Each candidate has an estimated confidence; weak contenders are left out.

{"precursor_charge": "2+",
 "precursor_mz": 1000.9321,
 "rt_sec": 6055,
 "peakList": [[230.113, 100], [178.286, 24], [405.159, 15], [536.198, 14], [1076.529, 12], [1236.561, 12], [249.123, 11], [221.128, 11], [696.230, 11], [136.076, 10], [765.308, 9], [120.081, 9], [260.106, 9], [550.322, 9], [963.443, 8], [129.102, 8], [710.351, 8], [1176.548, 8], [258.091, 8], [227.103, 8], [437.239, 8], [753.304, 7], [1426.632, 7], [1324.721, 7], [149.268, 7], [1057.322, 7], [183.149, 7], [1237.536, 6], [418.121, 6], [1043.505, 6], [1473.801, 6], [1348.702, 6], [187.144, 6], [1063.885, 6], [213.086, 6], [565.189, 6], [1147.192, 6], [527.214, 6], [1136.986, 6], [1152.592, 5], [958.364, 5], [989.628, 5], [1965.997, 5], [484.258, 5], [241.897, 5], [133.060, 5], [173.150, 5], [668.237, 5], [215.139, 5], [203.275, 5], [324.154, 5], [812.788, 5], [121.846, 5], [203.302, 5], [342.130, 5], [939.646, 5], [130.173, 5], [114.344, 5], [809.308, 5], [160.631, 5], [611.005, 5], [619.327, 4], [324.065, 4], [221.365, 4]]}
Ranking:
1. TFYDPEPILC[Carbamidomethyl]PC[Carbamidomethyl]FMPN	99%
Elemental formula: C91H129N19O26S3
Theoretical neutral mass: 1999.8518 Da
Matched intensity: 53%
Backbone bonds with an ion: 8 of 15
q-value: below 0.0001
Protein: Melanoma antigen preferentially expressed in tumors (PRAME, P78395)
Position in protein: 494-509
Organism: Homo sapiens
Observed mass: 1999.850 Da
Stretches of unproven order: T1-F2, Y3-D4, P5-E6, P7-I8, P11-M14
Marked peaks: F immonium at 120.081 | y(1) at 133.060 | Y immonium at 136.076 | y(2)-NH3 at 213.086 | a(2) at 221.128 | y(2) at 230.113 | b(2) at 249.123 | int PEP at 324.154 | int DPE at 342.130 | int PC[Carbamidomethyl]F at 405.159 | int C[Carbamidomethyl]PC[Carbamidomethyl] at 418.121 | int PEPI at 437.239 | int PILC[Carbamidomethyl] at 484.258 | b(4) at 527.214 | int PC[Carbamidomethyl]FM at 536.198 | int PEPIL at 550.322 | int C[Carbamidomethyl]PC[Carbamidomethyl]F at 565.189 | int PEPILC[Carbamidomethyl] at 710.351 | b(6) at 753.304 | y(6) at 765.308 | b(8) at 963.443 | b(9) at 1076.529 | b(10) at 1236.561

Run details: Species sampled: Homo sapiens. Digest: trypsin. Measured on Orbitrap Fusion Lumos (HCD).